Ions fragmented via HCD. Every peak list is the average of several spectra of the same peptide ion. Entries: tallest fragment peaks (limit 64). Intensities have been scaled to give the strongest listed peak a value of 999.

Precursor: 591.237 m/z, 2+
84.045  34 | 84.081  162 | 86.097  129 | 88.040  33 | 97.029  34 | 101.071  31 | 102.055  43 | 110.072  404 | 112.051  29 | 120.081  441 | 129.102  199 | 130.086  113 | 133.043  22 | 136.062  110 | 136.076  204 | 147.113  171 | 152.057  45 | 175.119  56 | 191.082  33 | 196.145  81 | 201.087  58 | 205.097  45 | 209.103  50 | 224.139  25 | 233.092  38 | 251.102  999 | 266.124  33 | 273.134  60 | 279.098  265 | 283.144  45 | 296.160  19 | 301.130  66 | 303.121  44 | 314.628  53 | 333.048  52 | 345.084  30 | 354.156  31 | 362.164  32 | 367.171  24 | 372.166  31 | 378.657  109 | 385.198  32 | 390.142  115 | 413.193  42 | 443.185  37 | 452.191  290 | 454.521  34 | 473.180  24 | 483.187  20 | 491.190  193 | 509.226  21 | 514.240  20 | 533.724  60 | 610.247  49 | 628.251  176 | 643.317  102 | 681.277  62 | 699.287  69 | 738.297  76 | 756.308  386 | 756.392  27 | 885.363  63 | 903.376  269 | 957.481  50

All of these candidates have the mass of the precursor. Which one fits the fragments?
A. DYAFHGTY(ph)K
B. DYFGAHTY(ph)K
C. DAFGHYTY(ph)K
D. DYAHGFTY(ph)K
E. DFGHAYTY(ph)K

B.

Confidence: almost certain, 99%
Peaks accounted for:
  147.113 y1 +K
  390.142 y2 +Y(ph)
  491.190 y3 +T
  628.251 y4 +H
  314.628 y4^2
  699.287 y5 +A
  756.308 y6 +G
  378.657 y6^2
  903.376 y7 +F
  452.191 y7^2
  533.724 y8^2 +Y
  279.098 b2 +DY
  483.187 b4 +FG
  129.102 y1-H2O
  130.086 y1-NH3
  473.180 y3-H2O
  610.247 y4-H2O
  681.277 y5-H2O
  738.297 y6-H2O
  885.363 y7-H2O
  443.185 y7-H2O^2
  88.040 a1
  251.102 a2
  205.097 int. FG
  209.103 int. AH
  266.124 int. GAH
  345.084 int. TY(ph)
  367.171 int. GAHT
  413.193 int. FGAH
  84.081 Imm-K-NH3
  110.072 Imm-H
  120.081 Imm-F
  136.076 Imm-Y